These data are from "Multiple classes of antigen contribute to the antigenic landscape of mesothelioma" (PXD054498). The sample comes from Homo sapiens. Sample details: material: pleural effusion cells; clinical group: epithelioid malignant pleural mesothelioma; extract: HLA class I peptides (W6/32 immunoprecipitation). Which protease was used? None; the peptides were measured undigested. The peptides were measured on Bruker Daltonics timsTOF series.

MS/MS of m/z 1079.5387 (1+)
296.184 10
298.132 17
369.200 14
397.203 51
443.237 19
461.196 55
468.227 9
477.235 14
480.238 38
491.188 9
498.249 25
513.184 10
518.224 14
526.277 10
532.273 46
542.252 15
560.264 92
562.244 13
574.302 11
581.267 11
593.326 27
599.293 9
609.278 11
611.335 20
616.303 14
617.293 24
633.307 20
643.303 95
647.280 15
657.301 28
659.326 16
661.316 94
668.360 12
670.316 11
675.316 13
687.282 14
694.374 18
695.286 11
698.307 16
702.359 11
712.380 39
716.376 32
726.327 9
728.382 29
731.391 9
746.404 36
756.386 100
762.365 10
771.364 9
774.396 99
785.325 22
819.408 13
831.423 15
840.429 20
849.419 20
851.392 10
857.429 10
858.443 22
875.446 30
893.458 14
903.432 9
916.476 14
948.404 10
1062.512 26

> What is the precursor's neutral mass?
Multiplying (m/z − 1.00728) by 1 gives a neutral mass of 1078.531 Da.

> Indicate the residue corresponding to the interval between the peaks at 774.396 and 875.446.
The spacing comes out at 101.050. That corresponds to threonine (T), residue mass 101.048.

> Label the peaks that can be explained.
internal PAE: 298.132
internal PAEV: 397.203
b4: 461.196
internal PAEVT: 498.249
a5: 532.273
b5-18: 542.252
b5: 560.264
internal PAEVTI: 611.335
b6-18: 643.303
b6: 661.316
a7: 746.404
b7-18: 756.386
b7: 774.396
y7: 819.408
b8-18: 857.429
b8: 875.446
y8: 916.476
prec-17: 1062.512

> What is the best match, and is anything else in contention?
1) YPAEVTITW (99%)

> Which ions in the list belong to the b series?
b4, b5, b6, b7 and b8.

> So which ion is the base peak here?
It is b7-18 at m/z 756.386: the first 7 residues (YPAEVTI), charge 1+ after loss of water.